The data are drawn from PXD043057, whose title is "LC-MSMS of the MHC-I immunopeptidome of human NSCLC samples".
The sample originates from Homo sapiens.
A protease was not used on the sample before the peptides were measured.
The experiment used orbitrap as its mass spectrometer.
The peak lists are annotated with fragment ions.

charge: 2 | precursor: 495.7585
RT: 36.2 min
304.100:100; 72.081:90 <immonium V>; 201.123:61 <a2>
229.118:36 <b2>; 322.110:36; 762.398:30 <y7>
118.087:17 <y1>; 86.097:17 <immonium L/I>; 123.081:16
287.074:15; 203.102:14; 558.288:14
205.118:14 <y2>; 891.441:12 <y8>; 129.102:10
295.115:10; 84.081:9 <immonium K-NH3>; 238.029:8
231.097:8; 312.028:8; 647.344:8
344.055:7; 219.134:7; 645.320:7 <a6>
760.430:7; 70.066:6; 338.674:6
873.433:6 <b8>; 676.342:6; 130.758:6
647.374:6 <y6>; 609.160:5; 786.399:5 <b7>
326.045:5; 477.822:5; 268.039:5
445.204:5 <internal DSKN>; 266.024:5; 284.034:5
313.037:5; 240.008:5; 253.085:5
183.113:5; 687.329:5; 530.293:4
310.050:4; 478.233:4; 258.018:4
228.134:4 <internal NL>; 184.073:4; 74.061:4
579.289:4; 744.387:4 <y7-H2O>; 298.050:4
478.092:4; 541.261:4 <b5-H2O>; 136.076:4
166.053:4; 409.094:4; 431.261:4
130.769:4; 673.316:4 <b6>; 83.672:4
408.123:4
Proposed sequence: VEDSKNLSV (99%)
Error: -0.5 ppm
Cleavages seen: 6 of 8
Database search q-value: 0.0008
Observed mass: 989.502 Da
Order taken from the database: S4-N6